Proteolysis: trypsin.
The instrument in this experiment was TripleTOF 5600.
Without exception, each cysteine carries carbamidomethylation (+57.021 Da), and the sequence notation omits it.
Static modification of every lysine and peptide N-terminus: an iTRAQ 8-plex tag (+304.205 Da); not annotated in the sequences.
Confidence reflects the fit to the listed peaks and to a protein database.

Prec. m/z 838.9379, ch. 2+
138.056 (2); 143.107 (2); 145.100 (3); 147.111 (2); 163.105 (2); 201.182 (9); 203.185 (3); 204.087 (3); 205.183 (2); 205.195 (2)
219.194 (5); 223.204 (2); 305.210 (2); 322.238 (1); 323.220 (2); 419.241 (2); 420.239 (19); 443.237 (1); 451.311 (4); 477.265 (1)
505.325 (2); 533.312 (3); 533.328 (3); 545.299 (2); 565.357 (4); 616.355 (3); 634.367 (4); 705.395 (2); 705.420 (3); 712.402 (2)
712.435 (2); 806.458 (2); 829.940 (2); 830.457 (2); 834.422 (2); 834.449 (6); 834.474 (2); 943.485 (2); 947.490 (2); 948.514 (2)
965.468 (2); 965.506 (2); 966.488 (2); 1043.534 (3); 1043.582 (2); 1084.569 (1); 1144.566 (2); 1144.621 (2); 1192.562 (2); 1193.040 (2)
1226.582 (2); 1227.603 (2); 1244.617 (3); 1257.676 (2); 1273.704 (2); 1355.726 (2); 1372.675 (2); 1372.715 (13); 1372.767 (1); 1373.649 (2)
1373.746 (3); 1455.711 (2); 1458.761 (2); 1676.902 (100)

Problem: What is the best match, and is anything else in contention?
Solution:
1) DITAEMFNK (0.99)

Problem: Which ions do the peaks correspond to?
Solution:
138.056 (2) n/a; 143.107 (2) n/a; 145.100 (3) n/a; 147.111 (2) n/a; 163.105 (2) n/a; 201.182 (9) n/a; 203.185 (3) n/a; 204.087 (3) n/a; 205.183 (2) n/a; 205.195 (2) n/a
219.194 (5) n/a; 223.204 (2) n/a; 305.210 (2) tag ion; 322.238 (1) n/a; 323.220 (2) n/a; 419.241 (2) n/a; 420.239 (19) b1; 443.237 (1) n/a; 451.311 (4) y1; 477.265 (1) n/a
505.325 (2) a2; 533.312 (3) n/a; 533.328 (3) b2; 545.299 (2) n/a; 565.357 (4) y2; 616.355 (3) b3-18; 634.367 (4) b3; 705.395 (2) n/a; 705.420 (3) b4; 712.402 (2) n/a
712.435 (2) y3; 806.458 (2) a5; 829.940 (2) prec-18^2; 830.457 (2) prec-17^2; 834.422 (2) n/a; 834.449 (6) b5; 834.474 (2) n/a; 943.485 (2) n/a; 947.490 (2) b6-18; 948.514 (2) n/a
965.468 (2) n/a; 965.506 (2) b6; 966.488 (2) n/a; 1043.534 (3) y6; 1043.582 (2) n/a; 1084.569 (1) n/a; 1144.566 (2) n/a; 1144.621 (2) y7; 1192.562 (2) n/a; 1193.040 (2) n/a
1226.582 (2) b8; 1227.603 (2) b8+i; 1244.617 (3) n/a; 1257.676 (2) y8; 1273.704 (2) n/a; 1355.726 (2) n/a; 1372.675 (2) n/a; 1372.715 (13) n/a; 1372.767 (1) n/a; 1373.649 (2) n/a
1373.746 (3) n/a; 1455.711 (2) n/a; 1458.761 (2) n/a; 1676.902 (100) prec